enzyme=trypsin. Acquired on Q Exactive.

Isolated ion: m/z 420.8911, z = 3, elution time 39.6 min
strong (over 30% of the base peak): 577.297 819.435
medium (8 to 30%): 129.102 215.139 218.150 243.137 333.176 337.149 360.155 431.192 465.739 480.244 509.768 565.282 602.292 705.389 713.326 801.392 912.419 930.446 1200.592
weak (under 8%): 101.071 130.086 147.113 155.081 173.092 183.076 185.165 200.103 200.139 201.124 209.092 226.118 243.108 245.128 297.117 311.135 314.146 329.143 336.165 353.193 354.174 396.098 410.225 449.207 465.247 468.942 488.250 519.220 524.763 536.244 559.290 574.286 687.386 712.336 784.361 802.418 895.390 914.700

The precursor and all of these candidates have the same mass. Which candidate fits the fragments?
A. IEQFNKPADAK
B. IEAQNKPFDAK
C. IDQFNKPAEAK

Option B. How many b and y ions does each candidate match? 6 for A, 11 for B and 3 for C.

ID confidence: near certain, 99%
Peak assignments: {"imm. Q": 101.071, "y(1)-18": 129.102, "y(1)-17": 130.086, "y(1)": 147.113, "int(AQ)": 200.103, "y(2)-18": 200.139, "y(2)-17": 201.124, "a(2)": 215.139, "y(2)": 218.150, "int(QN)": 243.108, "b(2)": 243.137, "int(PF)": 245.128, "int(EAQ-18)": 311.135, "int(AQN)": 314.146, "int(EAQ)": 329.143, "y(3)": 333.176, "int(PFD)": 360.155, "y(7)^2": 410.225, "int(PFDA)": 431.192, "y(8)-18^2": 465.247, "y(8)-17^2": 465.739, "y(4)": 480.244, "int(KPFD)": 488.250, "y(9)^2": 509.768, "y(5)-18": 559.290, "y(10)-18^2": 565.282, "y(10)^2": 574.286, "y(5)": 577.297, "y(6)-18": 687.386, "y(6)": 705.389, "y(7)": 819.435}